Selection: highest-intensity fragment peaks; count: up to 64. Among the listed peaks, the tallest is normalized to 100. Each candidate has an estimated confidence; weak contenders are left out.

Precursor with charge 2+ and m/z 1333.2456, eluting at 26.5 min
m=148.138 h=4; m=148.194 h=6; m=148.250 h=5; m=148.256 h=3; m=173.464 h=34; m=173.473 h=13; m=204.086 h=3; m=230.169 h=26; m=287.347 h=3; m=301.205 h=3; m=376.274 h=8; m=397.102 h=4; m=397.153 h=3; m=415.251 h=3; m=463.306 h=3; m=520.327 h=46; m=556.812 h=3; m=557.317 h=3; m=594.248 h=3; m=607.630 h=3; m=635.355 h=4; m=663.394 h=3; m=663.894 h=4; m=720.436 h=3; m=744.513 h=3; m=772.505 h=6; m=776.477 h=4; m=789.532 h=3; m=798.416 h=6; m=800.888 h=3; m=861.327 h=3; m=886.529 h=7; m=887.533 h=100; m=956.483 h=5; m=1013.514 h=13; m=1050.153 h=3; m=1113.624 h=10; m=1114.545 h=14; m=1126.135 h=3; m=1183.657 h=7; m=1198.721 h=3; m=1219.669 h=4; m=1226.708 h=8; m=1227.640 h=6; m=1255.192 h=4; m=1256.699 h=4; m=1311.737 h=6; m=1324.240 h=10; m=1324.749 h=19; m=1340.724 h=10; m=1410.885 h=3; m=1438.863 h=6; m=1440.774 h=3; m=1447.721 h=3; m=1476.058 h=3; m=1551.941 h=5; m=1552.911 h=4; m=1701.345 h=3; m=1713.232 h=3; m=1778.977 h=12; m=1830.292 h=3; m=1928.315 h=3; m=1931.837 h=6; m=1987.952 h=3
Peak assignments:
y1 376.274
y2 463.306
y3 520.327
y4 635.355
y5 798.416
y7 956.483
y8 1013.514
y9 1114.545
y10 1227.640
y11 1340.724
y15 1778.977
y17 2+ 1126.135
b1 301.205
b2 415.251
b3 772.505
b4 887.533
b6 1113.624
b7 1226.708
b9 1438.863
b10 1551.941
b10 2+ 776.477
a3 744.513
a7 1198.721
p-H2O 2+ 1324.240
p-NH3 2+ 1324.749
intact tag 230.169
Top candidate: [TMT6plex]-ANK[TMT6plex]DPELVLLTGGTYDGSK[TMT6plex] (confidence 0.99)
Matched intensity: 66% | Protein match: L-glutamate gamma-semialdehyde dehydrogenase (CTHT_0060010, G0SEX2) | Residues: 392-410 | Taxon: Chaetomium thermophilum | Measured neutral mass: 2664.477 Da | Order not fixed by the main ion series: P5-E6, G13-T14

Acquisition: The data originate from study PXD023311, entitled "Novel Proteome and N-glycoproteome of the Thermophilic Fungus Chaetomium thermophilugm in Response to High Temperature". This sample is of Thermochaetoides thermophila origin. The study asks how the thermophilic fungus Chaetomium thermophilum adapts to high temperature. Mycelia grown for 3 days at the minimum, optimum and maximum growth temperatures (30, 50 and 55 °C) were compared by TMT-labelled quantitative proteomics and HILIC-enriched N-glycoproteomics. Experimental condition: strain: CGMCC 3.17990; material: mycelium; medium: CCM medium; time: 3 days growth; temperature: 30, 50 and 55 °C mixed in one TMT set; fraction: 4. Cleaved with trypsin. Spectra were recorded on Q Exactive Plus using HCD fragmentation.